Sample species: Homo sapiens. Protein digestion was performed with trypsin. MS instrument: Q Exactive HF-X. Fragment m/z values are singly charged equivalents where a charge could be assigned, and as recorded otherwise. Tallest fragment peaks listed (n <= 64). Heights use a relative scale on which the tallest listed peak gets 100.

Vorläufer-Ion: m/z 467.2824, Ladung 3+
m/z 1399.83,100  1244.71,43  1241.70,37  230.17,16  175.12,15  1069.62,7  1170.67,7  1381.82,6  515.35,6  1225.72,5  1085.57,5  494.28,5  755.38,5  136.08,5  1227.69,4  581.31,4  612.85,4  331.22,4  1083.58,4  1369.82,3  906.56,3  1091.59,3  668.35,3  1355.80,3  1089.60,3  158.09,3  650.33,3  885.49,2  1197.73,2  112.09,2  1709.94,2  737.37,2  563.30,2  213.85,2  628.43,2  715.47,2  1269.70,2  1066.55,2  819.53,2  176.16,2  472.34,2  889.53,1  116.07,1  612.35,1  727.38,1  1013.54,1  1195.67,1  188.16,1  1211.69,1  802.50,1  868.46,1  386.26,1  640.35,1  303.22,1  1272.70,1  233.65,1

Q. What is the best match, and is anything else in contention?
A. (+229.16)-TYSSSLK(+229.16)R (0.99)

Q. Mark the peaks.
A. {"112.09": "imm. R-NH3", "136.08": "imm. Y", "158.09": "y_1-NH3+", "175.12": "y_1+", "230.17": "whole tag", "303.22": "a_1+", "331.22": "b_1+", "494.28": "b_2+", "515.35": "y_2-NH3+", "563.30": "b_3-H2O+", "581.31": "b_3+", "628.43": "y_3-NH3+", "640.35": "a_4+", "650.33": "b_4-H2O+", "668.35": "b_4+", "715.47": "y_4-NH3+", "727.38": "a_5+", "737.37": "b_5-H2O+", "755.38": "b_5+", "802.50": "y_5-NH3+", "819.53": "y_5+", "868.46": "b_6+", "889.53": "y_6-NH3+", "906.56": "y_6+", "1069.62": "y_7+", "1225.72": "b_7+", "1399.83": "prec+"}

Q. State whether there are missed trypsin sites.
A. 1 (after K7).